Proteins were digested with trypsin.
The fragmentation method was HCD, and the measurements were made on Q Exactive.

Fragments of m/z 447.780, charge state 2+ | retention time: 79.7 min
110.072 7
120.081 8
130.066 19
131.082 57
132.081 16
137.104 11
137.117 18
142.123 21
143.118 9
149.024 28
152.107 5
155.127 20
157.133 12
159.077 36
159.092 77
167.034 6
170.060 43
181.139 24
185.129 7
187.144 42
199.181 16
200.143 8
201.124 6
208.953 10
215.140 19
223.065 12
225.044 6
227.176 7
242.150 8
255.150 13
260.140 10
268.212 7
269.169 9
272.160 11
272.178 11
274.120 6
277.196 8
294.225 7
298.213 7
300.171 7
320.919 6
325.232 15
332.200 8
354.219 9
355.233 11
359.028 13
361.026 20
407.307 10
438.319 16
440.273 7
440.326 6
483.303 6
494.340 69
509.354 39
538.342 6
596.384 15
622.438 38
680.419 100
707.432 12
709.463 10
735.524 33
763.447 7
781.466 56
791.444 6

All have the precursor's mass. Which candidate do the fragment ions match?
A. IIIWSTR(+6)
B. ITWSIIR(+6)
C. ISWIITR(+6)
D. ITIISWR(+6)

ITWSIIR(+6), option B.

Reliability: confident
Peak assignments: {"181.139": "y1", "294.225": "y2", "407.307": "y3", "494.340": "y4", "680.419": "y5", "781.466": "y6", "215.140": "b2", "277.196": "y2-NH3", "332.200": "y5-NH3(2+)", "187.144": "a2", "159.092": "imm W"}